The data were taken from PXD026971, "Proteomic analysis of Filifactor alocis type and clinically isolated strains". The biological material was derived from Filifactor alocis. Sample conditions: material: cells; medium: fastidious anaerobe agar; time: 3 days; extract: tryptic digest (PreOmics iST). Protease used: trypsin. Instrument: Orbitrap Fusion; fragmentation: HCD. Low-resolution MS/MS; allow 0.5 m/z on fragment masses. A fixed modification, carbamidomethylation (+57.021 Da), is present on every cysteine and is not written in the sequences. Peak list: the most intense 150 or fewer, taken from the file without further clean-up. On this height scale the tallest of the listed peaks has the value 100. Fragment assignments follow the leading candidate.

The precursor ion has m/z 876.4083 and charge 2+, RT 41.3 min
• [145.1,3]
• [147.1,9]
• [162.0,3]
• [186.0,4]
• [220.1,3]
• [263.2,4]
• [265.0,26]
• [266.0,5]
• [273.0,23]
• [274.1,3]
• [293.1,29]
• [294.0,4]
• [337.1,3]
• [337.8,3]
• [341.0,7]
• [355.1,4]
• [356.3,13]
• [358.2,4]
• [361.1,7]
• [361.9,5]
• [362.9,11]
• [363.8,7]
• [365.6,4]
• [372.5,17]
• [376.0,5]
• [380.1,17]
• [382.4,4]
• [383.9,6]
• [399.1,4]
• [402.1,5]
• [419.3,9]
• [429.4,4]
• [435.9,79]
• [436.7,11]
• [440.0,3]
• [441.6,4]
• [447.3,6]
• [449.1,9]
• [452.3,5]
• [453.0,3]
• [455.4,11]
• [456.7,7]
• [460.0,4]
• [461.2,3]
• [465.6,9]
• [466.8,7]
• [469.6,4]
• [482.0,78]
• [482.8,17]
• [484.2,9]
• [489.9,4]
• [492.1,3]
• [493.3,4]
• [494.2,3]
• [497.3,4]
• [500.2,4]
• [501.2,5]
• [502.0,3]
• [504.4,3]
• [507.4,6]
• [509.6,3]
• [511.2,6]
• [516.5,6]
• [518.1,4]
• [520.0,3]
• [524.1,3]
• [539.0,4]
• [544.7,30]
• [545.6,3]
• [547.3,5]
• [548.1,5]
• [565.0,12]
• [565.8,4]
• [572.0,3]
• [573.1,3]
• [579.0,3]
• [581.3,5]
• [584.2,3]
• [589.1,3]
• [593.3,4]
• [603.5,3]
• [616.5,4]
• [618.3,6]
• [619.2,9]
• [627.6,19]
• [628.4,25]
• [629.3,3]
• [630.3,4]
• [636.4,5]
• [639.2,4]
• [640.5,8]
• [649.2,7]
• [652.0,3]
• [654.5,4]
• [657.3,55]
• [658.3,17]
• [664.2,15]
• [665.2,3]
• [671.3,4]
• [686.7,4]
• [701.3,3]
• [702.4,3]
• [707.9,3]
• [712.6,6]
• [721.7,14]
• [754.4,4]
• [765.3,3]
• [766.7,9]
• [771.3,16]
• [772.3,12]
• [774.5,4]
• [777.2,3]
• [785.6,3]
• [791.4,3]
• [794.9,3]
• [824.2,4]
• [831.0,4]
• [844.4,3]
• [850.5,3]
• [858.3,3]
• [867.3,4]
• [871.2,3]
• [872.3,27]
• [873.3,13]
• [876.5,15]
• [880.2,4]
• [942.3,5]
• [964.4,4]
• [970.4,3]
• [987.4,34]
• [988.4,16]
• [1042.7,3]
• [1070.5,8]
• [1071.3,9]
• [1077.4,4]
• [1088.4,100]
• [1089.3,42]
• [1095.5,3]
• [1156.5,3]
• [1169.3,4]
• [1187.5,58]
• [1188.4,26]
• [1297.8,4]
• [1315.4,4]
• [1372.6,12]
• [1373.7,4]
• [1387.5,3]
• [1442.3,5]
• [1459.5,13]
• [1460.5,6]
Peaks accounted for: 147.1 y1 +K; 657.3 y6; 771.3 y7 +N; 872.3 y8 +T; 436.7 y8(2+); 987.4 y9 +D; 1088.4 y10 +T; 544.7 y10(2+); 1187.5 y11 +V; 1372.6 y13 +GQ; 1459.5 y14 +S; 293.1 b2 +YE; 380.1 b3 +S; 565.0 b5 +GQ; 664.2 b6 +V; 765.3 b7 +T; 880.2 b8 +D; 1095.5 b10 +TN; 639.2 y6-18; 1070.5 y10-18; 1071.3 y10-17; 548.1 b5-17; 964.4 b9-17; 1077.4 b10-18; 265.0 a2; 565.8 b5 M+1; 658.3 y6 M+1; 665.2 b6 M+1; 873.3 y8 M+1; 988.4 y9 M+1; 1089.3 y10 M+1; 1188.4 y11 M+1; 1373.7 y13 M+1; 1460.5 y14 M+1
Best candidate: YESGQVTDTNPNEGIK
Match confidence: 0.99
Mods: none; Formula: C73H114N20O30; Calculated mass: 1750.8010 Da; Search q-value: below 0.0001; Precursor neutral mass: 1750.802 Da